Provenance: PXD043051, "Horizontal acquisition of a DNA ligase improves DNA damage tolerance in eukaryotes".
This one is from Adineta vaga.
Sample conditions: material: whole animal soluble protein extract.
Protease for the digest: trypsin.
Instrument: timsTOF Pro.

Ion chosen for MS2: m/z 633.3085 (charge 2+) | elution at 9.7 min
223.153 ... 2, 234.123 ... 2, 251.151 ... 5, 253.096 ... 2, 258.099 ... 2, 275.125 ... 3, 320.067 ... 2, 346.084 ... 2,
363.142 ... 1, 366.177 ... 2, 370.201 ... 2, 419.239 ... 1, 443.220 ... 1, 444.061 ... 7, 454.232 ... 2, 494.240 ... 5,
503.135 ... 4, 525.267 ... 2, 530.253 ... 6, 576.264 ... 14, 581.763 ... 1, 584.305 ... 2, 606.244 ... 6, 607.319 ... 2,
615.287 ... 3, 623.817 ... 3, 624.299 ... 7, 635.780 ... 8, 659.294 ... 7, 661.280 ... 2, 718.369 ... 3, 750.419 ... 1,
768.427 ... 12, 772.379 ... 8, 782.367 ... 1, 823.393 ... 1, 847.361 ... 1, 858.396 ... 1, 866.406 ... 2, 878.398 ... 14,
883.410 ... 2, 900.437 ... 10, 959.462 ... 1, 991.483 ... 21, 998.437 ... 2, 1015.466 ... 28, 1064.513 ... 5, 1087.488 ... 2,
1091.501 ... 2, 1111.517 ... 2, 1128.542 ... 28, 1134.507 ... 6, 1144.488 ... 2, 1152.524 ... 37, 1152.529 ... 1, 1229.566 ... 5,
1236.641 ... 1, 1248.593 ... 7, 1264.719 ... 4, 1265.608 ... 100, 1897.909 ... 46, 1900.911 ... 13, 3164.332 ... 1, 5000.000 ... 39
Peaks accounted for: 443.220 is y3, 530.253 is y4, 659.294 is y5, 772.379 is y6, 900.437 is y7, 1015.466 is y8, 1152.524 is y9, 251.151 is b2, 366.177 is b3, 494.240 is b4, 607.319 is b5, 823.393 is b7, 1091.501 is b9, 883.410 is y7-NH3, 998.437 is y8-NH3, 1134.507 is y9-H2O, 223.153 is a2, 624.299 is prec-H2O++, 1265.608 is prec
Rank 1: LHDQLESMHR
P(correct): 99%
Other contenders: none
Mods: none | Error: +3.3 ppm | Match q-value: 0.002 | Order taken from the database: M8-H9